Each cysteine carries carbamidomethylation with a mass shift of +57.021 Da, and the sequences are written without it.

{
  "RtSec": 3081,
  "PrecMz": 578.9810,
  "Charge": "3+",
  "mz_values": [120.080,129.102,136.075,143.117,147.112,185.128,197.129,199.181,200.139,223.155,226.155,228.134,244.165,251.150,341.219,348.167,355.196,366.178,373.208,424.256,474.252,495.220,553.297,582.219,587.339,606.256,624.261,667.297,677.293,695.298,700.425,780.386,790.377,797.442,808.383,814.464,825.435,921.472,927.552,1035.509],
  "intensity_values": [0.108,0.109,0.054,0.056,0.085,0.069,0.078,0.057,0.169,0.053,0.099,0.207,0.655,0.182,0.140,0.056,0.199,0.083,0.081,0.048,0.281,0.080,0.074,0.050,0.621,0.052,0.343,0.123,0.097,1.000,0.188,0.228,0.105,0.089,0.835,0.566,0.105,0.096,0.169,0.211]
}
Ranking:
1. HLDEEALINILTEPK, probability 0.99
Chemical formula: C77H127N19O26; Theoretical neutral mass: 1733.9200 Da; Error: +0.7 ppm; Intensity explained: 90%; Backbone bonds with an ion: 13 of 14; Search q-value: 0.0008; Source protein: ATP-dependent Clp protease ATP-binding subunit ClpX (clpX, E6MEH1); Position in protein: 313-327; Species: Pseudoramibacter alactolyticus; Measured neutral mass: 1733.921 Da; Order taken from the database: H1-L2
Labelled peaks: y1-H2O 129.10 | y1 147.11 | int. AL 185.13 | int. IN-CO 200.14 | a2 223.16 | y2-H2O 226.16 | int. IN 228.13 | y2 244.17 | b2 251.15 | int. LIN 341.22 | b3-H2O 348.17 | y3-H2O 355.20 | b3 366.18 | y3 373.21 | y4 474.25 | b4 495.22 | y5 587.34 | b5-H2O 606.26 | b5 624.26 | b6-H2O 677.29 | b6 695.30 | y6 700.43 | a7 780.39 | b7-H2O 790.38 | y7-NH3 797.44 | b7 808.38 | y7 814.46 | b8 921.47 | y8 927.55 | b9 1035.51

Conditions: The study's record names Anaerostipes caccae and Pseudoramibacter alactolyticus. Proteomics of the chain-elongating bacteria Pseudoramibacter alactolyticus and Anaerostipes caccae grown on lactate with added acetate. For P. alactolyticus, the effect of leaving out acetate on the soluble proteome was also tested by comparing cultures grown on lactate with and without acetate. Sample details: material: cells; time: mid-exponential phase. Proteins were digested with trypsin. Spectra were recorded on Q Exactive using HCD fragmentation.